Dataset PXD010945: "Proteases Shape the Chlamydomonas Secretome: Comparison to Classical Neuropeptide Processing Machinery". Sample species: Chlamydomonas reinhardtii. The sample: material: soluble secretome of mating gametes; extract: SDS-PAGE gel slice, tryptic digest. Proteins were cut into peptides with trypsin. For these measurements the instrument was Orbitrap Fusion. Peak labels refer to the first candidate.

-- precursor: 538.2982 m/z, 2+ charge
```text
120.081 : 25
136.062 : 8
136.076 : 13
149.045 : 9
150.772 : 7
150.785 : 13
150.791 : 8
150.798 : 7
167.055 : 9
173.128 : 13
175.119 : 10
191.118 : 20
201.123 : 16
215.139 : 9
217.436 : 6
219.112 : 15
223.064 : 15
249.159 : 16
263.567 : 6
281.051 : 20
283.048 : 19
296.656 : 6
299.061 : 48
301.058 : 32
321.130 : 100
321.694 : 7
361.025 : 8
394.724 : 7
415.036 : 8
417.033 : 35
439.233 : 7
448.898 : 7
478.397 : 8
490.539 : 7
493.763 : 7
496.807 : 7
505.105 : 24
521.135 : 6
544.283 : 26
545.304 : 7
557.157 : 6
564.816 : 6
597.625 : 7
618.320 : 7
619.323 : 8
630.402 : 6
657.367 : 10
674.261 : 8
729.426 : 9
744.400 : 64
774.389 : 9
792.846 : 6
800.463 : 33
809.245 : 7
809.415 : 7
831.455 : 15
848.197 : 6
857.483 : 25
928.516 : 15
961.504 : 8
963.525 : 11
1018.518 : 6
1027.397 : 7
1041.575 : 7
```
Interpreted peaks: [(175.119, "y1 +R"), (544.283, "y5"), (657.367, "y6 +I"), (744.400, "y7 +S"), (857.483, "y8 +I"), (928.516, "y9 +A"), (219.112, "b2 +FA"), (191.118, "a2"), (120.081, "F immonium")]
Proposed peptide: FAISINSPAR (confident)
PTMs: none; Chemical formula: C48H78N14O14; Monoisotopic mass: 1074.5822 Da; Precursor error: -0.3 ppm; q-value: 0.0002; Organism: Chlamydomonas reinhardtii
Probably co-isolated: LYAALVEAAR [z=2] - y5 545.304, y7 729.426, y8 800.463, b8 831.455, y9 963.525